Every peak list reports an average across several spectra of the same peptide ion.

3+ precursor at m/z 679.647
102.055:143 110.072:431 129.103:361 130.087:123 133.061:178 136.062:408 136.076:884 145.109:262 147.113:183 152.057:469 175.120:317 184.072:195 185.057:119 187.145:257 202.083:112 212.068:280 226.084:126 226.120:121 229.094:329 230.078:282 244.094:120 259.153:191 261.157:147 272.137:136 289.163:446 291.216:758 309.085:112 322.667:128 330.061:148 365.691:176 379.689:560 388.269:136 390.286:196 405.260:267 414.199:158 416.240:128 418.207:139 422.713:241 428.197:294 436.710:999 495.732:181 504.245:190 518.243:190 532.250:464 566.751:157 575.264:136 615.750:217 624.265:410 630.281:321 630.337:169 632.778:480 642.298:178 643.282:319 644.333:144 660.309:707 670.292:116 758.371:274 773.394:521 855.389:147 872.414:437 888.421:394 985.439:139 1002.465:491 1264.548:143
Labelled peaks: 175.120 y1 +R | 289.163 y2 +N | 418.207 y3 +E | 532.250 y4 +N | 660.309 y5 +Q | 773.394 y6 +I | 888.421 y7 +D | 1002.465 y8 +N | 416.240 b2 +[iTRAQ4plex]-RD | 644.333 b4 +NN | 322.667 b4^2 | 758.371 b5 +N | 379.689 b5^2 | 872.414 b6 +N | 436.710 b6^2 | 518.243 b7^2 +Y | 575.264 b8^2 +N | 1264.548 b9 +D | 632.778 b9^2 | 272.137 y2-17 | 642.298 y5-18 | 643.282 y5-17 | 985.439 y8-17 | 855.389 b6-17 | 428.197 b6-17^2 | 566.751 b8-17^2 | 624.265 b9-17^2 | 202.083 internal DN-28 | 226.084 internal NE-18 | 229.094 internal NN | 230.078 internal DN | 244.094 internal NE | 102.055 imm(E) | 136.076 imm(Y) | 145.109 tag ion
Best hit: [iTRAQ4plex]-RDNNNNYNDIQNENR (99%)
Molecular formula: C77[13C]3H125N30[15N]O32
Calculated monoisotopic mass: 2035.9178 Da
Explained intensity: 62%
Order not shown by the fragments: R1-D2

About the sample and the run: This sample is of Plasmodium falciparum origin. Peptide fragmentation: HCD.